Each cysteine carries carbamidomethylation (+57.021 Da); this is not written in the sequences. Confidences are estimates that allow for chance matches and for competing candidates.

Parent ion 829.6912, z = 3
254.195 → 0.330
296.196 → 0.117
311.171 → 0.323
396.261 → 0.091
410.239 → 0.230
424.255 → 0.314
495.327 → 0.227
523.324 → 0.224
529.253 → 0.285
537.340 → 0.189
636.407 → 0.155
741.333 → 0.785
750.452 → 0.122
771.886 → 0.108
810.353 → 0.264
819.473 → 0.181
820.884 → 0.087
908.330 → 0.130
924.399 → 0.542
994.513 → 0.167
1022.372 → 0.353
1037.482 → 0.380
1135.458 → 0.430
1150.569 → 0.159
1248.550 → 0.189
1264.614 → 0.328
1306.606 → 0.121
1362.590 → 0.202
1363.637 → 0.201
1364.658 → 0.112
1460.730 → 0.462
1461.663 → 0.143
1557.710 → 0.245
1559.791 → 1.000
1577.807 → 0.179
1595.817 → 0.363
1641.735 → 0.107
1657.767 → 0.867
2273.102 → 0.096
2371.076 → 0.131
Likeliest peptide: QNS(+79.97)SDS(+79.97)ISSLNSITSHSSIGSSK(+4.03)
Conf.: very weak
Next best: QNSS(+79.97)DS(+79.97)ISSLNSITSHSSIGSSK(+4.03) [very weak]; QNS(+79.97)S(+79.97)DSISSLNSITSHSSIGSSK(+4.03) [very weak]; QNSSDS(+79.97)ISSLNS(+79.97)ITSHSSIGSSK(+4.03) [very weak]
The peaks do not settle the modification site.
Matched peaks under the best match:
254.195 → 0.330 "n/a"
296.196 → 0.117 "n/a"
311.171 → 0.323 "n/a"
396.261 → 0.091 "n/a"
410.239 → 0.230 "n/a"
424.255 → 0.314 "n/a"
495.327 → 0.227 "n/a"
523.324 → 0.224 "n/a"
529.253 → 0.285 "n/a"
537.340 → 0.189 "n/a"
636.407 → 0.155 "n/a"
741.333 → 0.785 "n/a"
750.452 → 0.122 "n/a"
771.886 → 0.108 "n/a"
810.353 → 0.264 "n/a"
819.473 → 0.181 "n/a"
820.884 → 0.087 "n/a"
908.330 → 0.130 "n/a"
924.399 → 0.542 "n/a"
994.513 → 0.167 "y10"
1022.372 → 0.353 "n/a"
1037.482 → 0.380 "n/a"
1135.458 → 0.430 "n/a"
1150.569 → 0.159 "n/a"
1248.550 → 0.189 "n/a"
1264.614 → 0.328 "n/a"
1306.606 → 0.121 "n/a"
1362.590 → 0.202 "n/a"
1363.637 → 0.201 "n/a"
1364.658 → 0.112 "n/a"
1460.730 → 0.462 "n/a"
1461.663 → 0.143 "n/a"
1557.710 → 0.245 "n/a"
1559.791 → 1.000 "n/a"
1577.807 → 0.179 "y16-H2O"
1595.817 → 0.363 "y16"
1641.735 → 0.107 "n/a"
1657.767 → 0.867 "n/a"
2273.102 → 0.096 "n/a"
2371.076 → 0.131 "n/a"

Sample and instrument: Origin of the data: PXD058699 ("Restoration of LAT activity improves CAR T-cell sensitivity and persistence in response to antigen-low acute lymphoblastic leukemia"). Sample organism: Homo sapiens. Protease used: trypsin. Source instrument: Q Exactive HF-X. Processing: isotope clusters collapsed and converted to charge 1; other peaks left as measured.